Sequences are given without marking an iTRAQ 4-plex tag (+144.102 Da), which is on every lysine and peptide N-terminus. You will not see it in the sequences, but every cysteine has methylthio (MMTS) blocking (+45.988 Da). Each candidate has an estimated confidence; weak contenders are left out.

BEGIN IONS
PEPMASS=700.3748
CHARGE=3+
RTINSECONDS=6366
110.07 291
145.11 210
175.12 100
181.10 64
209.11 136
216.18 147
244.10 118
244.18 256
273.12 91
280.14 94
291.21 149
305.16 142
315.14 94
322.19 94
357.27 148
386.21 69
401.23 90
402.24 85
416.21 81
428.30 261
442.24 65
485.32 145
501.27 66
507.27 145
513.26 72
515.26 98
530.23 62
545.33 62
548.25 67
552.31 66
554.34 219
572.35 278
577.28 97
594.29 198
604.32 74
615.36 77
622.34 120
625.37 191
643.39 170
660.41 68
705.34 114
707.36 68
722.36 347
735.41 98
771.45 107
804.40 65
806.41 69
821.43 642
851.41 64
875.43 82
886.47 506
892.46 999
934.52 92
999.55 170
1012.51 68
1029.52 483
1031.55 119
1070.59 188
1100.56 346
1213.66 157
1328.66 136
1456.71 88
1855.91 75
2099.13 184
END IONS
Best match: VIAGSAQDLAHAVQSGQFR
Posterior probability: 0.99
Runners-up: none
PTMs: only the fixed ones | Molecular formula: C88[13C]3H147N28[15N]O28 | Source protein: Sigma-54-dependent Fis family transcriptional regulator (DN052_12855, A0A2W1K1L6) | Taxon: Acidithiobacillus ferrooxidans | Measured neutral mass: 2098.103 Da | Order taken from the database: G16-Q17
Ion assignments: 110.07 immonium H, 175.12 y1, 216.18 a1, 244.18 b1, 305.16 y2-NH3, 322.19 y2, 357.27 b2, 428.30 b3, 485.32 b4, 507.27 y4, 515.26 y9^2, 554.34 b5-H2O, 572.35 b5, 577.28 y5-NH3, 594.29 y5, 604.32 b11^2, 625.37 b6-H2O, 643.39 b6, 705.34 y6-NH3, 722.36 y6, 771.45 b7, 804.40 y7-NH3, 821.43 y7, 875.43 y8-NH3, 886.47 b8, 892.46 y8, 999.55 b9, 1012.51 y9-NH3, 1029.52 y9, 1070.59 b10, 1100.56 y10, 1213.66 y11, 1328.66 y12, 1456.71 y13, 1855.91 y18

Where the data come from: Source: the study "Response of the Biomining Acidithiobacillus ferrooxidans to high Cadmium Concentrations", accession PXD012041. The material is from Acidithiobacillus ferrooxidans ATCC 53993. Sample details: strain: ATCC 53993; material: cells; itraq mix: control (114), adapted to 100 mM CdSO4 (115), 60 min shock in 75 mM CdSO4 (116). Digestion was done with trypsin. The instrument in this experiment was TripleTOF 5600.